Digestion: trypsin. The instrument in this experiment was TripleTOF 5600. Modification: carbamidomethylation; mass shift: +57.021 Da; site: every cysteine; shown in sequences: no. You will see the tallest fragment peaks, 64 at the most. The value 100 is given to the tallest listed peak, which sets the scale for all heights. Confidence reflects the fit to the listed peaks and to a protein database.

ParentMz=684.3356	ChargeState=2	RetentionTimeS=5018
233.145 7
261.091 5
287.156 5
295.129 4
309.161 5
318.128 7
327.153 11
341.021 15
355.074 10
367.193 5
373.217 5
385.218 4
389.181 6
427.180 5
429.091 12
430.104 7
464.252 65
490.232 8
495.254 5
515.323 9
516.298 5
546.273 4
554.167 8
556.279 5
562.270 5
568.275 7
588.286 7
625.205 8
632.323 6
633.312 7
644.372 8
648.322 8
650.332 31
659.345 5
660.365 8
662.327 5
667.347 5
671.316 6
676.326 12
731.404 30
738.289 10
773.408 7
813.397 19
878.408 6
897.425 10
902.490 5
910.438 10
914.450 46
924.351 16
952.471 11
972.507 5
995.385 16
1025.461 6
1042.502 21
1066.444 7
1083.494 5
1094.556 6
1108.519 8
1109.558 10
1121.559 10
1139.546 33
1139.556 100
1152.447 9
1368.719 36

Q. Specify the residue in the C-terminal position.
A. K = lysine.

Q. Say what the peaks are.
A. y9 = 1139.556 | y4 = 464.252 | y7 = 914.450 | y5 = 650.332 | y8 = 1042.502 | y6 = 813.397 | y7-NH3 = 897.425 | int PQTY = 490.232 | y5-NH3 = 633.312

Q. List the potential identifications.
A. DLPQTYWPYGK - near certain

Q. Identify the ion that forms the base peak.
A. The peak at m/z 1139.556 is assigned to y9, which represents the last 9 residues (PQTYWPYGK), charge 1+.